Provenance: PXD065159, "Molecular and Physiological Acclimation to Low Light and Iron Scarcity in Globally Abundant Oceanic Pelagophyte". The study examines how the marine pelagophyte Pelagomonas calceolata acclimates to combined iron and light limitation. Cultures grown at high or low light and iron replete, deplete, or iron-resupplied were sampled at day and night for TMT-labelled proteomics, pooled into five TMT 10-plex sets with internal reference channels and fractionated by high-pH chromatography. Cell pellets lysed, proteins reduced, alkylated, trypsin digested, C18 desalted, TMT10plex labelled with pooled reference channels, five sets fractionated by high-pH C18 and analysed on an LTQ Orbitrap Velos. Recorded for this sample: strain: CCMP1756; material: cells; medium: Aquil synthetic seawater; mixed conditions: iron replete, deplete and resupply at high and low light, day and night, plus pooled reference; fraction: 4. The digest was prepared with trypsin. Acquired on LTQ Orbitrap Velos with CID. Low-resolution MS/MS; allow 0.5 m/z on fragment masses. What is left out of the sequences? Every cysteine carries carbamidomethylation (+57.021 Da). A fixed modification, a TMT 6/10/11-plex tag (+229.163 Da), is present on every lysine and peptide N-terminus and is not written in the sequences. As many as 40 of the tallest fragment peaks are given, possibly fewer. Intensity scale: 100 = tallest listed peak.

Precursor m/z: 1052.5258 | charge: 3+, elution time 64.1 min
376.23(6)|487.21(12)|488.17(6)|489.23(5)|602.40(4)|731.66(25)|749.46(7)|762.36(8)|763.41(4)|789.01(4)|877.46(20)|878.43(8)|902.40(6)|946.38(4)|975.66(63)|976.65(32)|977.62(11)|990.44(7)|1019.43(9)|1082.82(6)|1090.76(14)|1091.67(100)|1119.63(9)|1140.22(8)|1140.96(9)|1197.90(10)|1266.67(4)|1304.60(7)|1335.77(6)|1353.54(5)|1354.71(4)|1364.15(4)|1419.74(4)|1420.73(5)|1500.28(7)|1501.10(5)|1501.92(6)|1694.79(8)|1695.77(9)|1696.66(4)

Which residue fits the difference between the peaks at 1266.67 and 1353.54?
The gap amounts to 86.87; the matching residue is serine (S) at residue mass 87.03.

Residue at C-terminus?
Lysine (K)

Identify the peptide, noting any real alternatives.
1. SLGCDDIEFSPEDAGRSDPEFLIK 99%

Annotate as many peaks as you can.
376.23 y1 +K; 602.40 y3 +LI; 749.46 y4 +F; 975.66 y6 +PE; 1090.76 y7 +D; 789.01 y12++; 902.40 y14++ +PE; 1019.43 y16++ +FS; 1140.22 y18++ +IE; 1197.90 y19++ +D; 487.21 b3 +SLG; 762.36 b5 +CD; 877.46 b6 +D; 990.44 b7 +I; 1119.63 b8 +E; 1266.67 b9 +F; 1353.54 b10 +S; 1694.79 b13 +PED; 731.66 y11++ or y4-H2O; 763.41 b5 isotope; 976.65 y6 isotope; 1354.71 b10 isotope; 1695.77 b13 isotope

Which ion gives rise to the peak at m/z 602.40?
The m/z 602.40 peak is y3, meaning the last 3 residues (LIK), charge 1+.

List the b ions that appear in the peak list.
b3, b5, b6, b7, b8, b9, b10 and b13.